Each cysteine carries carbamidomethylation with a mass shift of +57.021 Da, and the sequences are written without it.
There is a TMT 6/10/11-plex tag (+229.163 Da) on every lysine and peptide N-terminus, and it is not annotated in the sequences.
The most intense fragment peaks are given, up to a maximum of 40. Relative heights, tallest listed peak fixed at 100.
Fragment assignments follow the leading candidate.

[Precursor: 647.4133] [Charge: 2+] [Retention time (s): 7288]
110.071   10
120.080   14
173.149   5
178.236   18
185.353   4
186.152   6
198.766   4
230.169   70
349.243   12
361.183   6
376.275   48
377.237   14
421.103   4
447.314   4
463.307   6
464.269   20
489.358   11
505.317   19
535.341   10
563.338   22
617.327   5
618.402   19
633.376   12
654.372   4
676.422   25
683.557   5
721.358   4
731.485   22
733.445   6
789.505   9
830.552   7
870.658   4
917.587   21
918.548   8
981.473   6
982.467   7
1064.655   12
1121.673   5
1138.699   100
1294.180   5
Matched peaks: 376.275: y1 +K, 505.317: y2 +E, 618.402: y3 +I, 731.485: y4 +L, 563.338: b3 +VFS, 676.422: b4 +L, 789.505: b5 +I, 918.548: b6 +E, 535.341: a3, 120.080: Imm-F, 230.169: tag ion
Top candidate: VFSLIEK - 0.45; else VFSLLEK - 0.45; else FVSLIEK - 0.10

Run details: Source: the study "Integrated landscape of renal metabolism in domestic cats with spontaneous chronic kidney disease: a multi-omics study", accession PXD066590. The sample comes from Felis catus. The sample: material: kidney cortex. Protease for the digest: trypsin. Measurements were performed with Orbitrap Fusion Lumos as the instrument.